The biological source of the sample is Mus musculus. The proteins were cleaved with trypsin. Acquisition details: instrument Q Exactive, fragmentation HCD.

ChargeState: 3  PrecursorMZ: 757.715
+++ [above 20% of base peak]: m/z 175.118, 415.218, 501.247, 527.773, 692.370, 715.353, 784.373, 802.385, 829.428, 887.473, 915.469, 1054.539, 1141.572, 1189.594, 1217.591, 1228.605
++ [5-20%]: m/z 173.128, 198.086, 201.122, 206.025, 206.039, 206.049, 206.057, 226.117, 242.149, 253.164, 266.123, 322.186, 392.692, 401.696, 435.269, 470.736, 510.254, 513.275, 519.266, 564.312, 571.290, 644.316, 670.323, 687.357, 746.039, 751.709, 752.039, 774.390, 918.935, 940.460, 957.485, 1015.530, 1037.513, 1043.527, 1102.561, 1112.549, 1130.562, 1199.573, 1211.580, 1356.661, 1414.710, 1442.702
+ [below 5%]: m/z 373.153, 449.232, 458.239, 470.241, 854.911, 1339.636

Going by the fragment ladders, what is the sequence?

A precursor at m/z 757.715 with charge 3+ means a neutral mass of 2270.123 Da.

y-ion ladder, read starting at the C-terminus, from H2O plus a proton (19.018):
y1 175.118: +156.100 = R
y2 322.186: +147.068 = F
y3 435.269: +113.083 = L/I
y4 564.312: +129.043 = E
y5 692.370: +128.058 = Q
y6 829.428: +137.058 = H
y7 957.485: +128.057 = Q
y8 1054.539: +97.054 = P
y9 1141.572: +87.033 = S
y10 1228.605: +87.033 = S
y11 1356.661: +128.056 = Q
Between the last y ion and the whole peptide (MH+): 914.47 = a stretch of undetermined residues

Series: b; read from: N-terminus; start: a proton (1.007):
b? 513.275: +512.268 = a stretch of undetermined residues
b? 644.316: +131.041 = M
b? 715.353: +71.037 = A
b? 802.385: +87.032 = S
b? 915.469: +113.084 = L/I
b? 1043.527: +128.058 = Q
b? 1130.562: +87.035 = S
b? 1217.591: +87.029 = S
b? 1442.702: +225.111 = a gap that could be P + Q

Putting the steps together: {512.268}MASLQSSPQHQELFR. This is not a full sequence. Each L may be isoleucine.

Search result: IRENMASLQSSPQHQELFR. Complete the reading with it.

512.268: IREN, 512.271 by calculation
Its calculated mass is 2270.123 Da, and the precursor gives 2270.123.

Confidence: 99%
Peak assignments: 175.118 (y1), 322.186 (y2), 435.269 (y3), 564.312 (y4), 692.370 (y5), 829.428 (y6), 415.218 (y6^2), 957.485 (y7), 1054.539 (y8), 527.773 (y8^2), 1141.572 (y9), 571.290 (y9^2), 1228.605 (y10), 1356.661 (y11), 513.275 (b4), 644.316 (b5), 715.353 (b6), 802.385 (b7), 401.696 (b7^2), 915.469 (b8), 458.239 (b8^2), 1043.527 (b9), 1130.562 (b10), 1217.591 (b11), 1442.702 (b13), 918.935 (b16^2), 940.460 (y7-NH3), 470.241 (y7-H2O^2), 470.736 (y7-NH3^2), 1037.513 (y8-NH3), 1211.580 (y10-NH3), 1339.636 (y11-NH3), 670.323 (y11-NH3^2), 253.164 (b2-NH3), 784.373 (b7-H2O), 392.692 (b7-H2O^2), 449.232 (b8-H2O^2), 1112.549 (b10-H2O), 1199.573 (b11-H2O), 687.357 (a6), 774.390 (a7), 887.473 (a8), 1015.530 (a9), 1102.561 (a10), 1189.594 (a11), 1414.710 (a13), 751.709 (precursor-H2O^3), 752.039 (precursor-NH3^3), 173.128 (internal SL-CO), 201.122 (internal SL), 226.117 (internal PQ), 242.149 (internal LQ), 266.123 (internal QH)